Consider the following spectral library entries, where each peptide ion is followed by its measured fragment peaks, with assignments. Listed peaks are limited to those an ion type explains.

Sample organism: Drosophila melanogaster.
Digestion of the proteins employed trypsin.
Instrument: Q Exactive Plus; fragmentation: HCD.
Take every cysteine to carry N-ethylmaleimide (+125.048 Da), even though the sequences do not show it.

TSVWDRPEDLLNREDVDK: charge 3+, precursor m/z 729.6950
161.0922[19] "a2"
189.0872[21] "b2"
262.1399[25] "y2"
270.1446[24] "b3-H2O"
361.2081[30] "y3"
476.2357[20] "y4"
551.2991[67] "y9++"
667.0003[23] "y16+++"
696.0149[18] "y17+++"
723.6929[32] "p-H2O+++"
799.9101[20] "y13++"
875.4167[14] "y7"
913.9376[100] "b15++"
941.9535[18] "y15-NH3++"
950.4628[81] "y15++"
963.4722[21] "b16++"
999.9986[43] "y16++"
1020.9854[92] "b17++"
1086.4843[41] "b9"
Assignment confidence: 0.99

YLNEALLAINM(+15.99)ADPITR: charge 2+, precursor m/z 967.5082
136.0757[19] "imm Y"
175.1192[13] "y1"
244.0929[16] "internal NE"
249.1598[15] "a2"
276.1671[9] "y2"
277.1548[11] "b2"
315.1299[23] "internal NEA"
391.1977[11] "b3"
428.2144[17] "internal LNEA"
486.3038[100] "y4"
520.2401[9] "b4"
574.2501[10] "b5-NH3"
591.2778[19] "b5"
601.3308[9] "y5"
672.3681[9] "y6"
687.3348[14] "b6-NH3"
704.3627[18] "b6"
800.4204[10] "b7-NH3"
819.4022[9] "y7"
869.4467[17] "y8-CH4SO"
871.4572[10] "b8-NH3"
888.4838[13] "b8"
933.4456[45] "y8"
982.5331[18] "y9-CH4SO"
1046.5299[46] "y9"
1053.5687[30] "y10-CH4SO"
1117.5675[70] "y10"
1166.6534[23] "y11-CH4SO"
1230.6519[48] "y11"
1279.7408[11] "y12-CH4SO"
1343.7374[27] "y12"
1414.7759[13] "y13"
Assignment confidence: 0.99